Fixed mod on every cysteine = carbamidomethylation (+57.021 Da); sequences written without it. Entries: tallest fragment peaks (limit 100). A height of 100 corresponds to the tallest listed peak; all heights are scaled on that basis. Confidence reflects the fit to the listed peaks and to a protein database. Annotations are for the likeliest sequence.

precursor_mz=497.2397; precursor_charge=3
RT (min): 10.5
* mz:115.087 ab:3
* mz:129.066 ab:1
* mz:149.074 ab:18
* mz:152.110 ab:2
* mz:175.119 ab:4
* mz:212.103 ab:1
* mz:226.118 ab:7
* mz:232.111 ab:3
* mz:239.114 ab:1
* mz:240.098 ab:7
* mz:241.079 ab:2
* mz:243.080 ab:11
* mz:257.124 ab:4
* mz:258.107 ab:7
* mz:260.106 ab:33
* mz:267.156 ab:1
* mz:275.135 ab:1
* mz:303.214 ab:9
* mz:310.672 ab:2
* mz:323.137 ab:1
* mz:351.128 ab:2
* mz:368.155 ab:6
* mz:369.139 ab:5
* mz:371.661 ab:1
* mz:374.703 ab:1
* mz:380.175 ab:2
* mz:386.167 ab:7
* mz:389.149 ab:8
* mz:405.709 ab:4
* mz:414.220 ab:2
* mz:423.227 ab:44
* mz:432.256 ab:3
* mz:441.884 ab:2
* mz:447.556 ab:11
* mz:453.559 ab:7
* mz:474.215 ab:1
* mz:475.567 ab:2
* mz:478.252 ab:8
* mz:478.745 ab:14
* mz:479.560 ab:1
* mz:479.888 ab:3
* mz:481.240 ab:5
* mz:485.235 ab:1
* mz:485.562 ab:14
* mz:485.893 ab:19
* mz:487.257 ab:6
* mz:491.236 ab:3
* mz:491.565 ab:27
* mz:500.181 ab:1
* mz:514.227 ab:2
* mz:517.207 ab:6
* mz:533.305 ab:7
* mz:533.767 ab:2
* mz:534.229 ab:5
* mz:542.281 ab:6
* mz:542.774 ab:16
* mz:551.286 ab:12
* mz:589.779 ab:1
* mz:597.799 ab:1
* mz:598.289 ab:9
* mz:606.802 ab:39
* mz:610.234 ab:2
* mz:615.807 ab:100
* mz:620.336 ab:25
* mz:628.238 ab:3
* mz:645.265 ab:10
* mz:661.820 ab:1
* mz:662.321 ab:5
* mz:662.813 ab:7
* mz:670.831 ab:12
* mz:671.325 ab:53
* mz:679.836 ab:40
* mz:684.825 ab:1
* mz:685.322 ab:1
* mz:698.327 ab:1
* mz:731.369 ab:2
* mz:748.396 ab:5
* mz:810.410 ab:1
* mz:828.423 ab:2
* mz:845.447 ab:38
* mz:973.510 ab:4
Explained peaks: y2^2 (152.110) | y1 (175.119) | internal-QP (226.118) | a2 (232.111) | internal-QE-H2O (240.098) | b2-NH3 (243.080) | internal-QQ (257.124) | internal-QE (258.107) | b2 (260.106) | y4^2 (267.156) | y2 (303.214) | y5^2 (310.672) | internal-QEQ-H2O (368.155) | y6^2 (374.703) | internal-QEQ (386.167) | b3 (389.149) | y7-H2O^2 (414.220) | y7^2 (423.227) | y3 (432.256) | y11^3 (453.559) | y8-H2O^2 (478.252) | y8-NH3^2 (478.745) | y8^2 (487.257) | p-H2O^3 (491.236) | p-NH3^3 (491.565) | b4-NH3 (500.181) | internal-QEQQ (514.227) | b4 (517.207) | y4 (533.305) | y9-H2O^2 (542.281) | y9-NH3^2 (542.774) | y9^2 (551.286) | y10-H2O^2 (606.802) | y10^2 (615.807) | y5 (620.336) | b5-NH3 (628.238) | b5 (645.265) | y11-H2O^2 (670.831) | y11-NH3^2 (671.325) | y11^2 (679.836) | y6-NH3 (731.369) | y6 (748.396) | y7-NH3 (828.423) | y7 (845.447) | y8 (973.510)
Proposed peptide: MQEQQPQSTEKR
Reliability: 99%
Precursor mass error: -1.2 ppm
Explained intensity: 81%
Cleavages seen: 11 of 11

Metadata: Experimental condition: run type: standard. The peptide ions were fragmented by HCD. The peptides are synthetic standards.